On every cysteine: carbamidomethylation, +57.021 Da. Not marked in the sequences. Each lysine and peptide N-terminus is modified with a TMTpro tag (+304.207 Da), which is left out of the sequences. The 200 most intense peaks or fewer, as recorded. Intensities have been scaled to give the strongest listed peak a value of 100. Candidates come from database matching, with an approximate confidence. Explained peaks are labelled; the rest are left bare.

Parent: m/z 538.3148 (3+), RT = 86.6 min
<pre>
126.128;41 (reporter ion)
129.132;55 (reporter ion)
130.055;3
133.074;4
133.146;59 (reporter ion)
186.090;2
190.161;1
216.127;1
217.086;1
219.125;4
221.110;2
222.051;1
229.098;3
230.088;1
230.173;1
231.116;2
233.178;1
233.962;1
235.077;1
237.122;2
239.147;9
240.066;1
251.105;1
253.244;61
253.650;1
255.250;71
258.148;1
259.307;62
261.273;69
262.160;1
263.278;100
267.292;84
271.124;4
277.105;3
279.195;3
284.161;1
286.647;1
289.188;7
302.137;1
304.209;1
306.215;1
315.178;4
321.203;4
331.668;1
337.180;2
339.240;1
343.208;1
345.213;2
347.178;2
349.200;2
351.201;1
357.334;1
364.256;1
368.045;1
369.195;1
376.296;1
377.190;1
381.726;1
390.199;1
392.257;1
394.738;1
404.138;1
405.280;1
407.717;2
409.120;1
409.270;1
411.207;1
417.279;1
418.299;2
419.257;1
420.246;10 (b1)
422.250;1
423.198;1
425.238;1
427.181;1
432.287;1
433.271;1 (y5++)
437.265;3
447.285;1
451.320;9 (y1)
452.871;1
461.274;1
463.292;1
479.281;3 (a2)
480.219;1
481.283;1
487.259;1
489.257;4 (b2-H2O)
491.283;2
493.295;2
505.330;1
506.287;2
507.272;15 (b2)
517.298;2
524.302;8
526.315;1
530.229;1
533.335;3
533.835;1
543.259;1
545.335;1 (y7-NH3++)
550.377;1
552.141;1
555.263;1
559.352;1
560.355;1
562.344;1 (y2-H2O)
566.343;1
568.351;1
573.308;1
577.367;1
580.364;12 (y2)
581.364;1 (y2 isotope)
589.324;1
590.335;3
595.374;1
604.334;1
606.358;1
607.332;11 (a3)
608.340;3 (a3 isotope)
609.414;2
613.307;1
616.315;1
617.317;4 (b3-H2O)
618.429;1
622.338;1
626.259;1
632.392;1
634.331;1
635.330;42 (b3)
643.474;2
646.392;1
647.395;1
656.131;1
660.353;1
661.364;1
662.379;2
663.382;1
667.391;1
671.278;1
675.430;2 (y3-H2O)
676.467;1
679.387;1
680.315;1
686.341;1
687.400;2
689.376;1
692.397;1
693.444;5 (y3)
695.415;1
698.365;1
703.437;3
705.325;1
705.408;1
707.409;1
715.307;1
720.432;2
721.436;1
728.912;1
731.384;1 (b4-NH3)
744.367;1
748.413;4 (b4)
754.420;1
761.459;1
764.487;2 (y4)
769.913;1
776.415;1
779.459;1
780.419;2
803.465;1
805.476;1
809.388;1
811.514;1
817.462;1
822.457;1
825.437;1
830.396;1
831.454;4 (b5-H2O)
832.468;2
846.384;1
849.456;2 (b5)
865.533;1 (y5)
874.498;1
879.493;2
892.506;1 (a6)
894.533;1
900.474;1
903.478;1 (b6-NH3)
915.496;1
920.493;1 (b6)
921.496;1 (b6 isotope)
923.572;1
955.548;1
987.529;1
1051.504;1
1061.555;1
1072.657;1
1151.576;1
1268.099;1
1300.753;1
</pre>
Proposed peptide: DSQITAIEK (secure)
Chemical formula: C58[13C]14H123N13[15N]4O23
Monoisotopic mass: 1611.9329 Da
Share of listed intensity explained: 31%
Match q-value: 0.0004
Measured neutral mass: 1611.923 Da
Residues whose order the peaks leave open: none

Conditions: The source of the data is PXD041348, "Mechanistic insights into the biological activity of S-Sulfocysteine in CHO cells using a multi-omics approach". The sample under study is from Cricetulus griseus. Experimental condition: run type: fraction series; strain: CHO-K1 GS; material: cells; extract: tryptic peptides, high pH reversed-phase fraction; fraction: fraction 2. Cleaved with trypsin. Mass spectrometer: timsTOF Pro.